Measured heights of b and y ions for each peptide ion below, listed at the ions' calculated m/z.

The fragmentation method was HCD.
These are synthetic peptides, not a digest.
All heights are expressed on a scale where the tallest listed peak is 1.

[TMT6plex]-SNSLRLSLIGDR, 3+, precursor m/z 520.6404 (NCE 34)
```
175.119 (0.930) = y1,
290.146 (0.020) = y2,
317.202 (0.040) = b1,
347.167 (0.170) = y3,
394.235 (0.250) = b5 2+,
431.245 (0.110) = b2,
450.777 (0.030) = b6 2+,
460.251 (0.230) = y4,
465.280 (0.030) = y8 2+,
494.293 (0.160) = b7 2+,
518.277 (0.400) = b3,
521.822 (0.050) = y9 2+,
550.835 (0.340) = b8 2+,
565.338 (0.040) = y10 2+,
573.336 (0.180) = y5,
607.377 (0.200) = b9 2+,
622.359 (0.060) = y11 2+,
631.361 (0.160) = b4,
635.888 (0.150) = b10 2+,
660.367 (0.400) = y6,
693.401 (1.000) = b11 2+,
773.452 (0.330) = y7,
987.578 (0.010) = b7,
1100.662 (0.020) = b8
```

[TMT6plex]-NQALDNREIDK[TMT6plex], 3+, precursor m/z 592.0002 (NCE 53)
```
344.213 (0.930) = b1,
376.276 (0.870) = y1,
445.269 (0.080) = y5 2+,
472.272 (1.000) = b2,
491.303 (0.380) = y2,
502.290 (0.100) = y6 2+,
521.286 (0.030) = b7 2+,
543.309 (0.560) = b3,
604.387 (0.140) = y3,
656.393 (0.110) = b4,
733.429 (0.060) = y4,
771.420 (0.160) = b5,
885.463 (0.050) = b6
```

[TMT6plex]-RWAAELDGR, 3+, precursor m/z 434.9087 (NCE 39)
```
175.119 (0.100) = y1,
193.639 (0.100) = b1 2+,
232.140 (1.000) = y2,
286.679 (0.030) = b2 2+,
322.198 (0.040) = b3 2+,
347.167 (0.120) = y3,
357.716 (0.050) = b4 2+,
386.271 (0.050) = b1,
422.237 (0.270) = b5 2+,
460.251 (0.100) = y4,
478.779 (0.040) = b6 2+,
536.293 (0.200) = b7 2+,
564.804 (0.030) = b8 2+,
589.294 (0.070) = y5,
660.331 (0.050) = y6,
731.368 (0.030) = y7,
843.467 (0.030) = b5,
917.448 (0.030) = y8
```

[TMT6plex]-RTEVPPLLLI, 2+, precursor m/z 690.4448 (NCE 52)
```
132.102 (0.040) = y1,
245.186 (0.050) = y2,
386.271 (0.110) = b1,
406.745 (1.000) = b5 2+,
455.271 (0.200) = b6 2+,
487.319 (0.050) = b2,
511.813 (0.020) = b7 2+,
616.362 (0.410) = b3,
715.430 (0.150) = b4,
812.483 (0.010) = b5,
909.536 (0.020) = b6,
994.618 (0.140) = y9,
1022.620 (0.010) = b7
```

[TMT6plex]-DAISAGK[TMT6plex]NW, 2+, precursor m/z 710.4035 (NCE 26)
```
345.197 (0.490) = b1,
416.234 (0.270) = b2,
529.318 (0.620) = b3,
551.337 (0.320) = b7 2+,
608.359 (0.970) = b8 2+,
616.350 (0.280) = b4,
687.387 (0.330) = b5,
733.419 (0.290) = y4,
804.457 (0.250) = y5,
891.489 (1.000) = y6,
1004.573 (0.370) = y7,
1075.610 (0.490) = y8
```

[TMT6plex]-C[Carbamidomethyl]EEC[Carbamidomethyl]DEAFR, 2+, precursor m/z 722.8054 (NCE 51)
```
175.119 (1.000) = y1,
322.187 (0.120) = y2,
390.201 (0.430) = b1,
393.224 (0.220) = y3,
519.243 (0.430) = b2,
522.267 (0.270) = y4,
637.294 (0.020) = y5,
648.286 (0.300) = b3,
797.325 (0.020) = y6,
808.317 (0.080) = b4,
923.344 (0.290) = b5,
1052.386 (0.030) = b6
```

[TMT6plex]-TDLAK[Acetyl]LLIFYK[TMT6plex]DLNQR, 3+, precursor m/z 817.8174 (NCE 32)
```
175.119 (0.100) = y1,
331.218 (0.080) = b1,
400.739 (0.280) = b5 2+,
446.245 (0.280) = b2,
457.281 (0.320) = b6 2+,
513.823 (0.080) = b7 2+,
530.305 (0.710) = y4,
570.365 (0.130) = b8 2+,
656.864 (0.140) = y8 2+,
713.406 (0.120) = y9 2+,
769.948 (0.100) = y10 2+,
800.472 (0.370) = b5,
826.490 (0.090) = y11 2+,
904.060 (0.170) = b11 2+,
913.556 (0.260) = b6,
947.062 (0.150) = y13 2+,
961.574 (1.000) = b12 2+,
1002.589 (0.120) = y6,
1003.604 (0.210) = y14 2+,
1026.640 (0.190) = b7,
1061.117 (0.140) = y15 2+,
1139.167 (0.250) = b15 2+,
1165.653 (0.100) = y7,
1312.721 (0.180) = y8,
1425.805 (0.120) = y9
```

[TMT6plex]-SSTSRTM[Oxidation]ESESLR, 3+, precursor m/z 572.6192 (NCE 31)
```
175.119 (1.000) = y1,
288.203 (0.070) = y2,
317.202 (0.060) = b1,
374.711 (0.290) = b5 2+,
375.235 (0.560) = y3,
404.234 (0.060) = b2,
434.197 (0.060) = y7 2+,
484.721 (0.100) = y8 2+,
498.753 (0.070) = b7 2+,
504.278 (0.230) = y4,
505.282 (0.150) = b3,
562.772 (0.060) = y9 2+,
563.274 (0.560) = b8 2+,
591.310 (0.540) = y5,
592.314 (0.240) = b4,
606.790 (0.100) = b9 2+,
671.311 (0.660) = b10 2+,
700.328 (0.100) = y12 2+,
714.827 (0.750) = b11 2+,
720.352 (0.270) = y6,
771.369 (0.540) = b12 2+,
968.435 (0.090) = y8
```